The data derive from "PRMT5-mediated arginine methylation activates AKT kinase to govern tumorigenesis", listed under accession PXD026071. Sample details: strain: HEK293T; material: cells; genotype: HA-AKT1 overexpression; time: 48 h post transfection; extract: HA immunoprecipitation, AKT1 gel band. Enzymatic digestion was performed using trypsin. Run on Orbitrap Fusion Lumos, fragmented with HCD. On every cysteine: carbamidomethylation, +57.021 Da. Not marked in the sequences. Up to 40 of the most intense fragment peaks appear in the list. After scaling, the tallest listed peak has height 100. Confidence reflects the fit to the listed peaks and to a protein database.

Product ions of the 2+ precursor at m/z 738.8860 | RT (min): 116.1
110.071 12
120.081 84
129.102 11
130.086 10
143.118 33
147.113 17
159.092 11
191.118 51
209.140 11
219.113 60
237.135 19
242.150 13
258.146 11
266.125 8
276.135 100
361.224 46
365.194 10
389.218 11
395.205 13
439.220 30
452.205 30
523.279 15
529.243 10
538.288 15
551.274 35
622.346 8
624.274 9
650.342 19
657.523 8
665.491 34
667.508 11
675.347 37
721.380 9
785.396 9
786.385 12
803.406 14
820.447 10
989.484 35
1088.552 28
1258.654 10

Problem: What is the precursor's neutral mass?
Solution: The calculation (m/z − 1.00728) × 2 returns 1475.757 Da.

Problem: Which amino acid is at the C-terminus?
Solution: It is lysine (K).

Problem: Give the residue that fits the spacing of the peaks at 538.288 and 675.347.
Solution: The distance between the peaks is 137.059, which fits the residue mass of histidine (H), 137.059.

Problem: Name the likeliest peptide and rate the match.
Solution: FAGIVWQHVYEK 99%

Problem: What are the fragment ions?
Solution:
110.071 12 Imm-H
120.081 84 Imm-F
129.102 11 y1-H2O
130.086 10 y1-NH3
143.118 33 ?
147.113 17 y1
159.092 11 Imm-W
191.118 51 a2
209.140 11 int HV-CO
219.113 60 b2
237.135 19 int HV
242.150 13 int AGI
258.146 11 y2-H2O
266.125 8 int QH
276.135 100 b3
361.224 46 a4
365.194 10 int QHV
389.218 11 b4
395.205 13 ?
439.220 30 y3
452.205 30 int WQH
523.279 15 ?
529.243 10 int HVYE
538.288 15 y4
551.274 35 int VWQH
622.346 8 ?
624.274 9 ?
650.342 19 ?
657.523 8 ?
665.491 34 ?
667.508 11 ?
675.347 37 y5
721.380 9 ?
785.396 9 b7-NH3
786.385 12 y6-NH3
803.406 14 y6
820.447 10 ?
989.484 35 y7
1088.552 28 y8
1258.654 10 y10

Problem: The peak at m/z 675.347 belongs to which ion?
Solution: m/z 675.347 is identified as y5, representing the last 5 residues (HVYEK), charge 1+.

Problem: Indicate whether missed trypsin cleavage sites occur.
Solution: No missed cleavages.

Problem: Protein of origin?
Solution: RAC-alpha serine/threonine-protein kinase (AKT1, P31749), residues 408 to 419.